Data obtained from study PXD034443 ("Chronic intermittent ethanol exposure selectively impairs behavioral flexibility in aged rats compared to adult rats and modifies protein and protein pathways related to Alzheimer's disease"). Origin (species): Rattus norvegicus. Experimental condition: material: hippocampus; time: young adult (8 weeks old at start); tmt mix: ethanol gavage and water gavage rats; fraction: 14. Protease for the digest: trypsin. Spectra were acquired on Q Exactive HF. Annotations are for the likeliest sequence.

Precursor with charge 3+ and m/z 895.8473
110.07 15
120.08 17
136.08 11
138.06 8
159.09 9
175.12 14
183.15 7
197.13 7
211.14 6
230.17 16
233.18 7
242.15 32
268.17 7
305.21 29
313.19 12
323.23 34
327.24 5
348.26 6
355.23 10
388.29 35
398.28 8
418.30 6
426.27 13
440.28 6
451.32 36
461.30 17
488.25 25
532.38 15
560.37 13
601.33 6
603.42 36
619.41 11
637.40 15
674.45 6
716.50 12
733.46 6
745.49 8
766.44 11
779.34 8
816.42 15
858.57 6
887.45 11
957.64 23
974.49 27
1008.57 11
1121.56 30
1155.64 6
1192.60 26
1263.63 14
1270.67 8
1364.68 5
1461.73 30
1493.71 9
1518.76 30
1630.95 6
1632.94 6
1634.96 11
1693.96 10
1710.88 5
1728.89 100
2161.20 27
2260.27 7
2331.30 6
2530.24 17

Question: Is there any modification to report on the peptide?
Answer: Yes, list a TMTpro tag on K7.

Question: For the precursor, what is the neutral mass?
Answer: 2684.520 Da, from (m/z − 1.00728) × 3.

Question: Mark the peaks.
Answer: {"1728.89": "y17", "603.42": "AVK[+304.2071] internal", "242.15": "b3", "1121.56": "y10", "1461.73": "y14", "1518.76": "y15", "305.21": "tag ion", "2161.20": "y18", "974.49": "y9", "1192.60": "y11", "488.25": "y4", "957.64": "b7", "120.08": "imm. F", "532.38": "VK[+304.2071] internal", "816.42": "y7", "1263.63": "y12", "175.12": "y1", "426.27": "b5", "716.50": "LAVK[+304.2071] internal", "887.45": "y8", "355.23": "b4", "398.28": "a5", "183.15": "PL-CO internal", "2260.27": "y19", "268.17": "PLG internal", "2331.30": "y20", "601.33": "y5", "211.14": "PL internal", "327.24": "a4", "1710.88": "y17-H2O", "1364.68": "y13"}

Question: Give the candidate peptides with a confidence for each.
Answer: GALLAVK[+304.2071]PLGPTAAFSASQIPSER, 0.99

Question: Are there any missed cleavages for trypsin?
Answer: No, none.